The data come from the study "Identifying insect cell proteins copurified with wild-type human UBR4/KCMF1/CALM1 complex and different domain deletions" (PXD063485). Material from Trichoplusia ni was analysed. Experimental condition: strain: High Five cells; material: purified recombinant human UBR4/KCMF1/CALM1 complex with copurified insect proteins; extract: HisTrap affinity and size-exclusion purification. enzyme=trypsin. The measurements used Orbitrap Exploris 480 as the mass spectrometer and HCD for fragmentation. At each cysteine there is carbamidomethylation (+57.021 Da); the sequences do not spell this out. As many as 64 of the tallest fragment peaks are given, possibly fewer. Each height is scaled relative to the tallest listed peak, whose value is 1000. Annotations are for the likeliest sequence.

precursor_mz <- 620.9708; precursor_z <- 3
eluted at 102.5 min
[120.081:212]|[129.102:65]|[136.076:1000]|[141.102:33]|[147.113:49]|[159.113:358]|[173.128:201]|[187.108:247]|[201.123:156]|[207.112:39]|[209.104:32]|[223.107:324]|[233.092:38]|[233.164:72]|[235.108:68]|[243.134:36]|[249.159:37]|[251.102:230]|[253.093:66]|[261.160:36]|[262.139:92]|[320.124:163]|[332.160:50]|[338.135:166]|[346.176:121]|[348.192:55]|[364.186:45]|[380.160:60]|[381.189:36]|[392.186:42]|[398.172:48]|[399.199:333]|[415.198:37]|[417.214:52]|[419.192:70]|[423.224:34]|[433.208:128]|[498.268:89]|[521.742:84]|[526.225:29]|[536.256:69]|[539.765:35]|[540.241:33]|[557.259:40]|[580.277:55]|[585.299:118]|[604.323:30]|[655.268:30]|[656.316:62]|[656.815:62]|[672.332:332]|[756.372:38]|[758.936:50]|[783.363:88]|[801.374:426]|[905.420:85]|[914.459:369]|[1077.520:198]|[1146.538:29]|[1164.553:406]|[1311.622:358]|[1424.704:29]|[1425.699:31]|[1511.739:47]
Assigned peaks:
120.081: imm. F
129.102: y1-H2O
136.076: imm. Y
147.113: y1
159.113: a2
173.128: SI-CO internal
187.108: b2
201.123: SI internal
207.112: FS-CO internal
223.107: SY-CO internal
233.092: SY-H2O internal
233.164: IF-CO internal
235.108: FS internal
243.134: LE internal
251.102: SY internal
253.093: HD internal
261.160: IF internal
262.139: y2
320.124: SYS-H2O internal
332.160: b3-H2O
338.135: SYS internal
346.176: YSI-H2O internal
348.192: SIF internal
364.186: YSI internal
380.160: FSY-H2O internal
381.189: y3-H2O
392.186: y7-H2O^2
398.172: FSY internal
399.199: y3
419.192: b4-H2O
498.268: y4
585.299: y5
656.316: y11^2
656.815: y11^2 iso1
672.332: y6
756.372: y13^2
783.363: y7-H2O
801.374: y7
914.459: y8
1077.520: y9
1146.538: y10-H2O
1164.553: y10
1311.622: y11
1424.704: y12
1425.699: y12 iso1
1511.739: y13
Plausible peptides:
#1 VSYSIFSYLESSVHDK 99%
Modifications: none | Elemental formula: C85H125N19O28 | Monoisotopic mass: 1859.8941 Da | Cleavages seen: 14 of 15 | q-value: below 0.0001 | Protein: G patch domain-containing protein 1 homolog (LOC113494288, A0A7E5VJJ0) | Residues: 594-609 | Organism: Trichoplusia ni | Neutral mass: 1859.891 Da